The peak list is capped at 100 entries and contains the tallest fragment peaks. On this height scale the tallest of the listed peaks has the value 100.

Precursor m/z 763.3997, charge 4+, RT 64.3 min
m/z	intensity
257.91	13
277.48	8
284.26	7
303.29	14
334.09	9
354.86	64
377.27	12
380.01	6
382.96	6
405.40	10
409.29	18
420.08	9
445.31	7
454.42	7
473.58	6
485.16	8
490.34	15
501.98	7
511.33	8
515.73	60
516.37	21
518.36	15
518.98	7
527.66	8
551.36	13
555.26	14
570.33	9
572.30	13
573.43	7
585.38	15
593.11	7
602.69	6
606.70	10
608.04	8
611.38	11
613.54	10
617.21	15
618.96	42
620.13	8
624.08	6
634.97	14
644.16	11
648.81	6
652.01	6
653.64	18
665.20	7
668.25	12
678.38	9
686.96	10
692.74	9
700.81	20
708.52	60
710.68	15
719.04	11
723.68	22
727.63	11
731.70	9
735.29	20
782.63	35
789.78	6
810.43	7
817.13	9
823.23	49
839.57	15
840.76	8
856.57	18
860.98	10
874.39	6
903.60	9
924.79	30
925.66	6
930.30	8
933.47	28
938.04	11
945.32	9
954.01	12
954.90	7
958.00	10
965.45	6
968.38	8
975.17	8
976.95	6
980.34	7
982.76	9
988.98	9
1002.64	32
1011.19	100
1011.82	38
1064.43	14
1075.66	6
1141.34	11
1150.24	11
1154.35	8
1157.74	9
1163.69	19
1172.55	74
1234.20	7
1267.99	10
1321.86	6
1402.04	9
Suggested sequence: QISQQPAGPPAQQRPPPQGGPPQPGPGPQR, 0.90
Calculated monoisotopic mass: 3049.5594 Da
Precursor mass error: +3.4 ppm
Cleavages seen: 13 of 29
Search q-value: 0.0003
Neutral mass: 3049.570 Da
Assignments:
* 1011.19 = b20++
* 1172.55 = b23++
* 354.86 = y7++
* 515.73 = y10++
* 708.52 = y7+
* 823.23 = y25+++
* 782.63 = y16++
* 924.79 = y18++
* 933.47 = y9+
* 585.38 = b5+
* 303.29 = y2+
* 954.01 = b18++
* 611.38 = y6+
* 988.98 = y19++
* 982.76 = b19++
* 975.17 = y29+++
* 810.43 = b8+
* 1075.66 = b11+

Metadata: Taxonomy: Bos taurus. Sample details: material: brain cortex; health: healthy; treatment: adult (7-12 years). Peptides were generated by digestion with trypsin. MS instrument: LTQ Orbitrap | fragmentation: CID. Low-resolution MS/MS; allow 0.5 m/z on fragment masses.